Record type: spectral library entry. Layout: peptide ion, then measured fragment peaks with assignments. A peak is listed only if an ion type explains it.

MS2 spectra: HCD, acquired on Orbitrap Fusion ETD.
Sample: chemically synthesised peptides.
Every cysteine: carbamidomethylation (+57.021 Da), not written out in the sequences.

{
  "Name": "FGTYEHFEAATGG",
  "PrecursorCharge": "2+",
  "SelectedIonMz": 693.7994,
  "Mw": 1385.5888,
  "mz": [110.0711, 120.0808, 133.0609, 136.0753, 159.0767, 173.0919, 205.0963, 216.0978, 234.1082, 287.1347, 306.1449, 532.7283, 541.7321, 568.2480, 735.3107, 864.3582, 882.3735, 1011.4174, 1064.4398, 1082.4600, 1125.4990, 1135.4810, 1153.4968],
  "intensity": [18, 92, 54, 29, 57, 21, 27, 14, 91, 20, 15, 26, 25, 19, 41, 17, 30, 45, 16, 77, 16, 18, 100],
  "label": ["imm H", "imm F", "y2", "imm Y", "int. GT", "int. AT", "b2", "y3-H2O", "y3", "y4-H2O", "b3", "b9-H2O^2", "b9^2", "b10-H2O^2", "b6", "b7-H2O", "b7", "b8", "b9-H2O", "b9", "a10", "b10-H2O", "b10"]
}
How sure: very high, 99%

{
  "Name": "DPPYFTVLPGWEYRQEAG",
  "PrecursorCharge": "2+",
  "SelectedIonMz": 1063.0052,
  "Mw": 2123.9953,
  "mz": [136.0756, 185.0923, 213.0859, 233.1282, 261.1253, 292.1286, 310.1392, 358.1742, 445.2079, 473.2018, 505.2468, 620.2763, 703.3198, 721.3188, 723.3381, 802.3784, 820.3917, 933.4752, 1005.4910, 1095.4807, 1096.4977, 1192.5388, 1305.6248, 1306.6116, 1404.6849, 1505.7278, 1506.7358],
  "intensity": [3, 13, 10, 9, 5, 11, 17, 5, 4, 5, 4, 11, 3, 11, 9, 10, 16, 33, 4, 5, 3, 100, 29, 26, 8, 13, 15],
  "label": ["imm Y", "a2", "b2", "int. PY-CO", "int. PY", "b3-H2O", "b3", "int. PPY", "a4", "b4", "int. PPYF", "b5", "b6-H2O", "b6", "y6", "b7-H2O", "b7", "b8", "y17^2", "y9", "y9 isotope", "y10", "y11", "y11 isotope", "y12", "y13", "y13 isotope"]
}
How sure: very high, 99%

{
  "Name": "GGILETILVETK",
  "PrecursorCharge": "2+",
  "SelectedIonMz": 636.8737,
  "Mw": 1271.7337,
  "mz": [129.1021, 147.1123, 200.1389, 215.1390, 228.1340, 243.1359, 248.1604, 313.2223, 341.2186, 359.1917, 377.2002, 457.2636, 476.2711, 514.3062, 589.3569, 702.4407, 803.4872, 914.5188, 932.5286, 1045.6140],
  "intensity": [17, 16, 29, 19, 71, 19, 18, 12, 16, 13, 23, 8, 27, 12, 30, 25, 78, 23, 100, 54],
  "label": ["y1-H2O", "y1", "a3", "int. TI", "b3", "int. LE", "y2", "a4", "b4", "y3-H2O", "y3", "int. ILET", "y4", "y9-H2O^2", "y5", "y6", "y7", "y8-H2O", "y8", "y9"]
}
How sure: very high, 99%